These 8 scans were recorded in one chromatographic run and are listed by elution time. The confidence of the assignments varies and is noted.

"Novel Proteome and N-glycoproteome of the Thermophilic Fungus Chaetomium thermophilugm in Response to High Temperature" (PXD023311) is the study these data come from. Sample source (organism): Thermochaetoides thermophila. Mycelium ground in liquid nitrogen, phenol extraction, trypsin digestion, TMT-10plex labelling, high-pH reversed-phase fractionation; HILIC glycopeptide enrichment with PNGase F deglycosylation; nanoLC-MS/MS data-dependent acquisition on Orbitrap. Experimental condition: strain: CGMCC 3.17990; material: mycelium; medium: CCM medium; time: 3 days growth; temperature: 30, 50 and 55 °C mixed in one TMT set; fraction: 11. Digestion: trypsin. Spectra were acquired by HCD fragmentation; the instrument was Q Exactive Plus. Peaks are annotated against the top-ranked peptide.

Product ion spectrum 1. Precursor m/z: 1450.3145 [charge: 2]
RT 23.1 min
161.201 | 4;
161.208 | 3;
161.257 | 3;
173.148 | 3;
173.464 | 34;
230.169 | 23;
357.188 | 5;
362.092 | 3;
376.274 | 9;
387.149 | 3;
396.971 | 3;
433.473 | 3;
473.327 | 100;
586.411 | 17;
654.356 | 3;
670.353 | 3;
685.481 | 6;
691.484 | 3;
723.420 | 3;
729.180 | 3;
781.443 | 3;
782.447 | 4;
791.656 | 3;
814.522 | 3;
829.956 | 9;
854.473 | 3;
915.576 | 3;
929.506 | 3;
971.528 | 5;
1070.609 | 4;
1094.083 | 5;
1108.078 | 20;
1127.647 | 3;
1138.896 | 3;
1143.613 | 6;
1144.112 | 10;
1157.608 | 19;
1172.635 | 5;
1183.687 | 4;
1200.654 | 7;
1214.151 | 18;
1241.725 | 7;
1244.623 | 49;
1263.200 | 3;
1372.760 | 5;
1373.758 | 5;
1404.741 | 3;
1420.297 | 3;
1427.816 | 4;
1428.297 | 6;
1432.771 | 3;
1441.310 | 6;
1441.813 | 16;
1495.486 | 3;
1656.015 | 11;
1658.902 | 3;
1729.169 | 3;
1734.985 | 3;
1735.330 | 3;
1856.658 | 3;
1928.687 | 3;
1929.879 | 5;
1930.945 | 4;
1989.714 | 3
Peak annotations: y1+ 376.27; y2+ 473.33; y3+ 586.41; y4+ 685.48; y5+ 814.52; y6+ 915.58; y10+ 1241.73; y12+ 1656.02; b3+ 357.19; b6+ 654.36; b8+ 854.47; b12+ 1244.62; b14+ 1658.90; b14++ 829.96; b20++ 1108.08; b21++ 1157.61; b22++ 1214.15; y9-NH3+ 1127.65; parent-H2O++ 1441.31; parent-NH3++ 1441.81; cleaved tag 230.17
Sequence: (+42.01)-ASRPTVTVFGADGK(+229.16)PTGATEVLPK(+229.16) (prob. 90%)
Chemical formula: C124[13C]8H217N31[15N]2O39
Backbone bonds with an ion: 11 of 23
Organism: Chaetomium thermophilum
Measured neutral mass: 2898.614 Da

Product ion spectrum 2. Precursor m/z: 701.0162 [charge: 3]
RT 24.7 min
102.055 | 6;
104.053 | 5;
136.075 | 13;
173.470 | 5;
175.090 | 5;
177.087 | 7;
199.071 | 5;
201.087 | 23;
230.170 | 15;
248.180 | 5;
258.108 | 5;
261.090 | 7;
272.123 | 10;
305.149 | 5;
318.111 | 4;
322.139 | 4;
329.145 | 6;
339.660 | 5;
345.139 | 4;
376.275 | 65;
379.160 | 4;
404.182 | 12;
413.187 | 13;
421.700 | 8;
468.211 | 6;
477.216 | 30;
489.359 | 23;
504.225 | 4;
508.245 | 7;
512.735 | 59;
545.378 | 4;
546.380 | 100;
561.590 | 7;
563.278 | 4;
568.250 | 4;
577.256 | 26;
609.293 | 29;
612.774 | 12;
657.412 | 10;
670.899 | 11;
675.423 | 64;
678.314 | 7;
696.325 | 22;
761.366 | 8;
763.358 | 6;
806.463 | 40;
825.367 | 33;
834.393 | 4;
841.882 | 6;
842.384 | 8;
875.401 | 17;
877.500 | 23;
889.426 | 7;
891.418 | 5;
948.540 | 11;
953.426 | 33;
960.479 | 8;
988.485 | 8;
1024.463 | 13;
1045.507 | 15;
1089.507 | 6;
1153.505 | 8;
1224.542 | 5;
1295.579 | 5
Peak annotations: y1+ 376.28; y2+ 489.36; y3+ 546.38; y4+ 675.42; y5+ 806.46; y6+ 877.50; y7+ 948.54; b2+ 508.25; b3+ 609.29; b4+ 696.33; b5+ 825.37; b6+ 953.43; b7+ 1024.46; b8+ 1153.51; b9+ 1224.54; b10+ 1295.58; y4-H2O+ 657.41; b4-H2O+ 678.31; b5-CH4SO+ 761.37; b6-CH4SO+ 889.43; b8-CH4SO+ 1089.51; internal-AE 201.09; internal-EQ 258.11; internal-ME 261.09; internal-AEA 272.12; internal-MEG 318.11; internal-EQA 329.15; internal-SEQ 345.14; Imm-E 102.06; Imm-M 104.05; cleaved tag 230.17
Sequence: (+229.16)-M(+15.99)MTSEQAEAAMEGLK(+229.16) (prob. 65%); (+229.16)-MM(+15.99)TSEQAEAAMEGLK(+229.16) (prob. 30%)
Positional isomers that this scan does not fully resolve.
Organism: Chaetomium thermophilum
Measured neutral mass: 2100.027 Da

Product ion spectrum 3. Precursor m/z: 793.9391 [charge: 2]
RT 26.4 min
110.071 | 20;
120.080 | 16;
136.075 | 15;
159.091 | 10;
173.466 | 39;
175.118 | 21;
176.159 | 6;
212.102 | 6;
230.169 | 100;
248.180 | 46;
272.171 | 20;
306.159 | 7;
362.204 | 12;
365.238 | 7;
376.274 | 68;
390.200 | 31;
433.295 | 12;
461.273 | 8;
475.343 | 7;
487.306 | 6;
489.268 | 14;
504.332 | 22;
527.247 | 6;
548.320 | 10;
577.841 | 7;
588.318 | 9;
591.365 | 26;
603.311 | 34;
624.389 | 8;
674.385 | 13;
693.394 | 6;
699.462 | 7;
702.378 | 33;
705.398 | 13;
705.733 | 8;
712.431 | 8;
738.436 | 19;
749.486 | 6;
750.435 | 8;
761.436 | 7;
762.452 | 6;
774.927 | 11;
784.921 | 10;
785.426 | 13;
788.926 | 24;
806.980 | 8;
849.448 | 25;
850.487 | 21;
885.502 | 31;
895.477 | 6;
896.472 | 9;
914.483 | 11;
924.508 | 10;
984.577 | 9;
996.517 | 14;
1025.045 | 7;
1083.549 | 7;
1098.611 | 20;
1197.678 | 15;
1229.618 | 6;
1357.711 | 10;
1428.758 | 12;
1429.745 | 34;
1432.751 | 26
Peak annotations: y1+ 376.27; y2+ 504.33; y3+ 591.37; y4+ 738.44; y5+ 885.50; y6+ 984.58; y7+ 1098.61; y8+ 1197.68; b1+ 390.20; b2+ 489.27; b3+ 603.31; b4+ 702.38; b5+ 849.45; b6+ 996.52; b7+ 1083.55; y2-NH3+ 487.31; a1+ 362.20; a2+ 461.27; a4+ 674.39; parent-NH3++ 785.43; Imm-F 120.08; cleaved tag 230.17
Sequence: (+229.16)-C(+57.02)VNVFFSQK(+229.16) (prob. 99%)
Chemical formula: C67[13C]8H117N15[15N]2O18S
Backbone bonds with an ion: 8 of 8
Organism: Chaetomium thermophilum
Measured neutral mass: 1585.864 Da

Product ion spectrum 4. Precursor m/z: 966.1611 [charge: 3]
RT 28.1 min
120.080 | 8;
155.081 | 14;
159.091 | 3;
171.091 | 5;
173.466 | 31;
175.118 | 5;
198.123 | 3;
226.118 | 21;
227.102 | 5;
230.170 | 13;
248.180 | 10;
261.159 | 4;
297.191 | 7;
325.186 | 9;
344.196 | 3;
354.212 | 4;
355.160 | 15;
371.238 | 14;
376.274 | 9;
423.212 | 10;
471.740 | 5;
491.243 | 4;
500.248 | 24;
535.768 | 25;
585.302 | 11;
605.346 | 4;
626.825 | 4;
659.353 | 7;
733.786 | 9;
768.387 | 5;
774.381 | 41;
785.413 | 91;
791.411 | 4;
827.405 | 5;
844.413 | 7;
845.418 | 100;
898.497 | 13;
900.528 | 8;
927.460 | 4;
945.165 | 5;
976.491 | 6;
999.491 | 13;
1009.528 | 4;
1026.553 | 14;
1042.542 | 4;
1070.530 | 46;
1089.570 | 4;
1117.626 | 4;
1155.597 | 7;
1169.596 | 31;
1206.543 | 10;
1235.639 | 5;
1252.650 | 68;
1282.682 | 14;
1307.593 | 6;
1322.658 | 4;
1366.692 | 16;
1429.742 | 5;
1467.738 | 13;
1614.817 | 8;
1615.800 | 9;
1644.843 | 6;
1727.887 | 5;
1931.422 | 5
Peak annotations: y1+ 175.12; y3+ 371.24; y7+ 785.41; y8+ 898.50; y9+ 1026.55; y10+ 1155.60; y11+ 1252.65; y11++ 626.83; y12+ 1366.69; y13+ 1467.74; y14+ 1614.82; y15+ 1727.89; b5+ 659.35; b6+ 774.38; b7+ 845.42; b9+ 999.49; b10+ 1070.53; b11+ 1169.60; b12+ 1282.68; b13+ 1429.74; b15+ 1644.84; y3-NH3+ 354.21; y7-NH3+ 768.39; y9-NH3+ 1009.53; b7-H2O+ 827.41; internal-PG 155.08; internal-APG 226.12; internal-PE 227.10; internal-LF 261.16; internal-PGAV 325.19; internal-PEQ 355.16; Imm-F 120.08; cleaved tag 230.17
Sequence: (+229.16)-GVSADDAPGAVLFTNPEQIPSTEPVR (prob. 99%)
Chemical formula: C124[13C]4H203N32[15N]O43
Backbone bonds with an ion: 16 of 25
Organism: Chaetomium thermophilum
Measured neutral mass: 2895.461 Da

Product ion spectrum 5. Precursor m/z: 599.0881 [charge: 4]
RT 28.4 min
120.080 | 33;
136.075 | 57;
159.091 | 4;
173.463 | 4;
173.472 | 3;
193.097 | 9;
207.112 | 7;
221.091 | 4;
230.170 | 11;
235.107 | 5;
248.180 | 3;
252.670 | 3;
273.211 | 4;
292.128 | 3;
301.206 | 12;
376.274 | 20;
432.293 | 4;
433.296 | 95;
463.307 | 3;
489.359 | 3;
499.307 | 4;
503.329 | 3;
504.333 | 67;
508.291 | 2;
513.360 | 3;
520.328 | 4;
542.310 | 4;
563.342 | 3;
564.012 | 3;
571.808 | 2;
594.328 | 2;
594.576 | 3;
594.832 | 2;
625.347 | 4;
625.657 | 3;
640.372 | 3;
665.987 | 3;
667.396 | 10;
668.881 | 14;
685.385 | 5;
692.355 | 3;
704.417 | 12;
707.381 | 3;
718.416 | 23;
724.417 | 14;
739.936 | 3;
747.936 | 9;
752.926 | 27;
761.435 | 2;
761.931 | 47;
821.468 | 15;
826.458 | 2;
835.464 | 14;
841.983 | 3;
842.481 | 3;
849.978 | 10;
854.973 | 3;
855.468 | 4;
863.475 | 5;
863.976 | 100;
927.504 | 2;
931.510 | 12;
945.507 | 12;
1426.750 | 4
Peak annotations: y1+ 376.27; y2+ 433.30; y3+ 504.33; y3++ 252.67; y4+ 667.40; y5+ 724.42; y14++ 854.97; b1+ 301.21; b3+ 499.31; b4+ 685.39; b6+ 927.50; b7++ 542.31; b9++ 640.37; b10++ 668.88; b11++ 718.42; b12++ 761.93; b13++ 835.46; b14++ 863.98; b15++ 945.51; b12-H2O++ 752.93; b13-H2O++ 826.46; b14-NH3++ 855.47; a1+ 273.21; parent-NH3++++ 594.83; internal-GY-CO 193.10; internal-SF-CO 207.11; internal-GY 221.09; internal-SF 235.11; internal-SFG 292.13; Imm-F 120.08; Imm-Y 136.08; Imm-W 159.09; cleaved tag 230.17
Sequence: (+229.16)-APTWLERPVGVSFGYAGK(+229.16) (prob. 99%)
Chemical formula: C107[13C]8H175N25[15N]2O28
Backbone bonds with an ion: 14 of 17
Organism: Chaetomium thermophilum
Measured neutral mass: 2392.323 Da

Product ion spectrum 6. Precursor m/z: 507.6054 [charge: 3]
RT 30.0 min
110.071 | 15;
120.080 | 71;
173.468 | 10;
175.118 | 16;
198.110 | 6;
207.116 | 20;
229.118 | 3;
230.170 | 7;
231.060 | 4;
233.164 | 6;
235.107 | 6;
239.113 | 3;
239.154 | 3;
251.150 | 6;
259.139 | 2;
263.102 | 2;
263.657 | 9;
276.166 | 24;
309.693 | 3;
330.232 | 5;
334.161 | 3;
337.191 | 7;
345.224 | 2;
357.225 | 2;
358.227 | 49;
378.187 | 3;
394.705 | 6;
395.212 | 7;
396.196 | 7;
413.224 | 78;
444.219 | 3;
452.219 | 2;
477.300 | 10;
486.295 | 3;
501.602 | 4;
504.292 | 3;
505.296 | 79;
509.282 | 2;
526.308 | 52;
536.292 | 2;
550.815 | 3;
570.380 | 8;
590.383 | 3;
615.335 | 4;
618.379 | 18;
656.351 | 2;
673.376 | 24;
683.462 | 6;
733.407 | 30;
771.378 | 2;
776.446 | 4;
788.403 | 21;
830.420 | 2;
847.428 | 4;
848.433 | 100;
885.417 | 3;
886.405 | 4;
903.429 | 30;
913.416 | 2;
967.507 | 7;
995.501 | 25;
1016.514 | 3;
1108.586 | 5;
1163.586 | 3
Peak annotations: y1+ 175.12; y2+ 276.17; y3+ 413.22; y3++ 207.12; y4+ 526.31; y4++ 263.66; y5+ 673.38; y5++ 337.19; y6+ 788.40; y6++ 394.71; y7+ 903.43; y7++ 452.22; y8+ 1016.51; y9+ 1163.59; b1+ 358.23; b2+ 505.30; b3+ 618.38; b4+ 733.41; b5+ 848.43; b6+ 995.50; b7+ 1108.59; y2-NH3+ 259.14; y3-H2O+ 395.21; y3-NH3+ 396.20; y3-H2O++ 198.11; y4-NH3+ 509.28; y5-NH3+ 656.35; y6-NH3+ 771.38; y7-H2O+ 885.42; y7-NH3+ 886.41; b5-H2O+ 830.42; a1+ 330.23; a2+ 477.30; a3+ 590.38; a6+ 967.51; parent-H2O+++ 501.60; internal-LD 229.12; internal-DD 231.06; internal-DF-CO 235.11; internal-HT 239.11; internal-LH 251.15; internal-DF 263.10; Imm-H 110.07; Imm-F 120.08; cleaved tag 230.17
Sequence: (+229.16)-QFLDDFLHTR (prob. 99%)
Chemical formula: C67[13C]4H106N17[15N]O19
Backbone bonds with an ion: 9 of 9
Organism: Chaetomium thermophilum
Measured neutral mass: 1519.794 Da

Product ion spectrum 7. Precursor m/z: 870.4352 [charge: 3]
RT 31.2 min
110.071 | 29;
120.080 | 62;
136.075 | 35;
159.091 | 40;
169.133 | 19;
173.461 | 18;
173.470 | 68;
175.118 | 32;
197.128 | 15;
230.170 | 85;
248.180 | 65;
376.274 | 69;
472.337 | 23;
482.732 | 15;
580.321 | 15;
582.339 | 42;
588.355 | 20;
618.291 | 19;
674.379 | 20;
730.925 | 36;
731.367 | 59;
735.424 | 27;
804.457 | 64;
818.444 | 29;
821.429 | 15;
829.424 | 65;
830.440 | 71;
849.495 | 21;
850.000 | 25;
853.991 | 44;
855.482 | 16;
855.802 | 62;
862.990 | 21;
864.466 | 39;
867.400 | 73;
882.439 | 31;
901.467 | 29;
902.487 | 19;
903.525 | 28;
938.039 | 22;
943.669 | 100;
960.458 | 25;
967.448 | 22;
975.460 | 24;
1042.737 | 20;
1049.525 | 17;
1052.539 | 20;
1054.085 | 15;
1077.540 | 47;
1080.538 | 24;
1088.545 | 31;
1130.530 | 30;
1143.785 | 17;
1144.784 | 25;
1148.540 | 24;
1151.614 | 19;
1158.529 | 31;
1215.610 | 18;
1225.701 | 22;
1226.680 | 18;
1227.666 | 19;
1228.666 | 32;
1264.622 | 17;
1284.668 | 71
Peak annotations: y1+ 376.27; y5+ 882.44; y7+ 1052.54; y8+ 1215.61; y10++ 731.37; b6+ 829.42; b7+ 960.46; b9+ 1148.54; y3-CH4SO+ 588.36; y5-CH4SO+ 818.44; y8-CH4SO+ 1151.61; y15-NH3++ 975.46; b9-H2O+ 1130.53; Imm-F 120.08; Imm-Y 136.08; cleaved tag 230.17
Sequence: (+229.16)-AVNEEGMSTFVYGITEEM(+15.99)K(+229.16) (prob. 90%)
Chemical formula: C108[13C]8H183N23[15N]2O38S2
Backbone bonds with an ion: 7 of 18
Organism: Chaetomium thermophilum
Measured neutral mass: 2608.284 Da

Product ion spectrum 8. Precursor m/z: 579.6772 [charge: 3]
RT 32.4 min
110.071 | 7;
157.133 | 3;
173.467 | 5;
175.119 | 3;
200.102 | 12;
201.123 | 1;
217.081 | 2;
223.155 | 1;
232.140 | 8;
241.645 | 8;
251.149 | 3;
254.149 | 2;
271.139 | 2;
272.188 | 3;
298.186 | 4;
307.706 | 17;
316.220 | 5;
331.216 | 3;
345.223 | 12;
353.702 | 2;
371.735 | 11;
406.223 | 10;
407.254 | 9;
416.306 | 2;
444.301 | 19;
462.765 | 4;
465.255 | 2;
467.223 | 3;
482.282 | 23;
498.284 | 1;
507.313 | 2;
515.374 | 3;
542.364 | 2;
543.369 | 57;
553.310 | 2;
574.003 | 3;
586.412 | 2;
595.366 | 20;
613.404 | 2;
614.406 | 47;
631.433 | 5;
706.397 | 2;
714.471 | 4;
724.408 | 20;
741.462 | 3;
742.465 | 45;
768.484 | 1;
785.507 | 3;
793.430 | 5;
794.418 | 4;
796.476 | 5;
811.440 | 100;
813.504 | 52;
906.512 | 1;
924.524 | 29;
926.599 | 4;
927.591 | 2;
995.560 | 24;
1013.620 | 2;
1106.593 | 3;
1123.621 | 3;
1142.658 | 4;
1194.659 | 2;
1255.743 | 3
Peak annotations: y1+ 175.12; y2+ 232.14; y3+ 345.22; y4+ 482.28; y4++ 241.65; y5+ 595.37; y5++ 298.19; y6+ 724.41; y7+ 811.44; y7++ 406.22; y8+ 924.52; y8++ 462.77; y9+ 995.56; y9++ 498.28; y10+ 1123.62; y11+ 1194.66; b1+ 331.22; b2+ 444.30; b3+ 543.37; b4+ 614.41; b5+ 742.47; b6+ 813.50; b8+ 1013.62; b9+ 1142.66; b10+ 1255.74; y4-NH3+ 465.26; y6-H2O+ 706.40; y6-H2O++ 353.70; y7-H2O+ 793.43; y7-NH3+ 794.42; y8-H2O+ 906.51; y10-NH3+ 1106.59; y10-H2O++ 553.31; b6-NH3+ 796.48; a2+ 416.31; a3+ 515.37; a4+ 586.41; a5+ 714.47; a6+ 785.51; parent-NH3+++ 574.00; internal-AQ 200.10; internal-IS 201.12; internal-SE 217.08; internal-LH-CO 223.16; internal-LH 251.15; internal-AQA 271.14; internal-SELH 467.22; Imm-H 110.07
Sequence: (+229.16)-TLVAQAISELHLGR (prob. 99%)
Chemical formula: C74[13C]4H134N21[15N]O22
Backbone bonds with an ion: 13 of 13
Organism: Chaetomium thermophilum
Measured neutral mass: 1736.010 Da